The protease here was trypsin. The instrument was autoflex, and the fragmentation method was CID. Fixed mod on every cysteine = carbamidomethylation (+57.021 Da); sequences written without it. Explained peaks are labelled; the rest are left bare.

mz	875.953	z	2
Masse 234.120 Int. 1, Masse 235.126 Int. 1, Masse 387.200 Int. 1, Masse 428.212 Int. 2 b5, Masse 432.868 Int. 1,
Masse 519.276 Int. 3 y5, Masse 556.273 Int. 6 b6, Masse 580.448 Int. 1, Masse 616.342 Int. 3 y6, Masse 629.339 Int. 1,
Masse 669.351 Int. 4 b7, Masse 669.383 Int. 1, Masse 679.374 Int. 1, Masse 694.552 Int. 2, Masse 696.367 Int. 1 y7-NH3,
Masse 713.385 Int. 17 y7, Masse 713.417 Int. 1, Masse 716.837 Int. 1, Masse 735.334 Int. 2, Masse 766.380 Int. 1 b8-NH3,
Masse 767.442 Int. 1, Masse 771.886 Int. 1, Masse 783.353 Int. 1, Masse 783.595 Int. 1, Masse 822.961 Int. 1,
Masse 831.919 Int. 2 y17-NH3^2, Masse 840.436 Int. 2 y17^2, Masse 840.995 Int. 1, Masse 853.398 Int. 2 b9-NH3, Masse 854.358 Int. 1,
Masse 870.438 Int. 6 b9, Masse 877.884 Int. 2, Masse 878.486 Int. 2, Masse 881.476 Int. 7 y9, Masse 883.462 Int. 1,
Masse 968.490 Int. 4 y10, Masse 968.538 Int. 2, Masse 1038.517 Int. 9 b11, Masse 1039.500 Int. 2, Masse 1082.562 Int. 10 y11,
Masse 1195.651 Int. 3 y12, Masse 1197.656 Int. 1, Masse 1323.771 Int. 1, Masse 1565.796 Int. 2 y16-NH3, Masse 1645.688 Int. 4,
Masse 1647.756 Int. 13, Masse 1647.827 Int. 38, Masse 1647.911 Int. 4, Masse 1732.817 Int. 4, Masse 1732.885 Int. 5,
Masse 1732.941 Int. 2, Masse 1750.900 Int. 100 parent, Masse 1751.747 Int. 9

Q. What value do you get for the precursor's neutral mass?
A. That works out to 1749.891 Da: (m/z − 1.00728) × 2.

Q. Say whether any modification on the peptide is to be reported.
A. No modification to report.

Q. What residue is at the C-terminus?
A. Lysine (K)

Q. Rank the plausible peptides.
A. {"APTASQINSPAPPPSSTK": "almost certain"}

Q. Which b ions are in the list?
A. b5, b6, b7, b9 and b11.

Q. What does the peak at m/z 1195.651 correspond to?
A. The peak at m/z 1195.651 belongs to y12, i.e. the last 12 residues (INSPAPPPSSTK), charge 1+.